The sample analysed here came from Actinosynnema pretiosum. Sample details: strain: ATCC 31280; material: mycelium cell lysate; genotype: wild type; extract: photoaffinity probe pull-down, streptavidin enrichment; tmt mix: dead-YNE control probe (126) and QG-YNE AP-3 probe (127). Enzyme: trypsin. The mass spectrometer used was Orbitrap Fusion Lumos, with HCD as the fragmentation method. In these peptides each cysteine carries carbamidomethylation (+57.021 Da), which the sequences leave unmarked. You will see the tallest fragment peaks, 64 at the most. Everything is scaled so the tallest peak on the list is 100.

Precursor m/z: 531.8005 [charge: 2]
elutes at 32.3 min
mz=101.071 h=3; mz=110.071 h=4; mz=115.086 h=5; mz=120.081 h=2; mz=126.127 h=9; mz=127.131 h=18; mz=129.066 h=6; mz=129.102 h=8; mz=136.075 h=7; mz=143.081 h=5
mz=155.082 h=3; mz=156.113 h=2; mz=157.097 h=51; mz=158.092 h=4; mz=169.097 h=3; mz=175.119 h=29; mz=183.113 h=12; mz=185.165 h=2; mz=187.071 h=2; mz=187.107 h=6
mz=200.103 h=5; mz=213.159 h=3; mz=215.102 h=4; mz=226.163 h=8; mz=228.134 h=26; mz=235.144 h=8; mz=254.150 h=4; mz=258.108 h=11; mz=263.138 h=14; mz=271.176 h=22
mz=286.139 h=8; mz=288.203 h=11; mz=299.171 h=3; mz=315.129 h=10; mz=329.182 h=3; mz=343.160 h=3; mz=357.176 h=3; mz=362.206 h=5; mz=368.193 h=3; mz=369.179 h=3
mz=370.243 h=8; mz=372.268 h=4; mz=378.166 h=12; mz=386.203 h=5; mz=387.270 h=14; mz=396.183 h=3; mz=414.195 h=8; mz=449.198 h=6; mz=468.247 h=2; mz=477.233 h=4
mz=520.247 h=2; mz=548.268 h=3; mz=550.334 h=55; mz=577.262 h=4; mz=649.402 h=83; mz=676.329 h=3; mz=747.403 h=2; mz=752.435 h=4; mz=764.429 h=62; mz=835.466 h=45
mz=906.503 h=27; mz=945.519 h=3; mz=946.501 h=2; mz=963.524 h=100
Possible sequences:
* VGAADVYVLR, 99%
Modified residues: none; Chemical formula: C48H79N13O14; Calculated monoisotopic mass: 1061.5869 Da; Error: -0.5 ppm; Share of listed intensity explained: 87%; Protein: O-methyltransferase family 2 (KCV87_04075, A0A1U9Y7P9); Protein positions: 238-247
What each peak is: y9 (963.52) | y5 (649.40) | y6 (764.43) | y4 (550.33) | b2 (157.10) | y7 (835.47) | y1 (175.12) | y8 (906.50) | b3 (228.13) | y2-NH3 (271.18) | y3 (387.27) | internal VY (263.14) | internal DVY (378.17) | internal AAD (258.11) | y2 (288.20) | internal GAAD (315.13) | a2 (129.10) | internal ADV (286.14) | b5 (414.20) | y3-NH3 (370.24) | internal VY-CO (235.14) | imm. Y (136.08) | internal DV-CO (187.11) | internal GA (129.07) | internal VYV (362.21) | internal AA (143.08) | internal GAA (200.10) | internal AA-CO (115.09) | a5 (386.20) | y1-NH3 (158.09) | internal DVYV (477.23) | internal DV (215.10) | internal GA-CO (101.07) | b4 (299.17) | b5-H2O (396.18) | internal VL (213.16) | internal AADV (357.18) | b7 (676.33) | y9-H2O (945.52) | internal AD (187.07) | y9-NH3 (946.50) | y6-NH3 (747.40) | internal VL-CO (185.17)